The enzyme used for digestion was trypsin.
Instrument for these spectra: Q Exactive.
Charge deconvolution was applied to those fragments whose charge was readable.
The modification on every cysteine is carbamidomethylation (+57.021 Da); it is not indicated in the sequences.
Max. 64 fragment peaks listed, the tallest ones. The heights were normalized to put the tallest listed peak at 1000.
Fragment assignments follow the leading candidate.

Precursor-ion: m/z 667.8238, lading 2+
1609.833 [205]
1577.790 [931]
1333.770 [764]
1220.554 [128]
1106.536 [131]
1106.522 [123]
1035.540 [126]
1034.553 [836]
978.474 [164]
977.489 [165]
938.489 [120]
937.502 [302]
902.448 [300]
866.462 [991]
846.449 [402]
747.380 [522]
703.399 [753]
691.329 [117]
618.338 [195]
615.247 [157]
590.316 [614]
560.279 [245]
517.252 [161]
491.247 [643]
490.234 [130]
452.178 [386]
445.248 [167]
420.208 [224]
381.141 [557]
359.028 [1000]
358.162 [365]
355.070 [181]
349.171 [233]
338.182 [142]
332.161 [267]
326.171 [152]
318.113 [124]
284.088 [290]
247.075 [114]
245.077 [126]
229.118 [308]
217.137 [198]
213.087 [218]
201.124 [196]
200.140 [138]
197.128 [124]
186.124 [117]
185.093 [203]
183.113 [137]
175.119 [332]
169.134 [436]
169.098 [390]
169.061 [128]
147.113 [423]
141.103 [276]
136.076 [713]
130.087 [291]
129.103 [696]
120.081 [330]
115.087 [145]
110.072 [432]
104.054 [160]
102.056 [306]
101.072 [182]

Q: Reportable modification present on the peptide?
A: No.

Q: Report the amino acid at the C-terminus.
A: K (lysine).

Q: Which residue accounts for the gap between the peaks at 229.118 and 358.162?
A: The spacing of 129.044 matches glutamate (E), whose residue mass is 129.043.

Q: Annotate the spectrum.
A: 129.103 (y1-H2O+), 747.380 (y5+), 147.113 (y1+), 846.449 (y6+), 358.162 (b3+), 229.118 (b2+), 102.056 (imm. E), 130.087 (y1-NH3+), 201.124 (a2+), 618.338 (y4+), 977.489 (y7+), 104.054 (imm. M), 1106.536 (y8+)

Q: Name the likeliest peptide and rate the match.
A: LDEMVEWERK (firm, 99%)

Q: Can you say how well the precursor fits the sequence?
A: The expected m/z is 667.8241, making the error -0.4 ppm.

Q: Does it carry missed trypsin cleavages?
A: Missed sites: 1, after R9.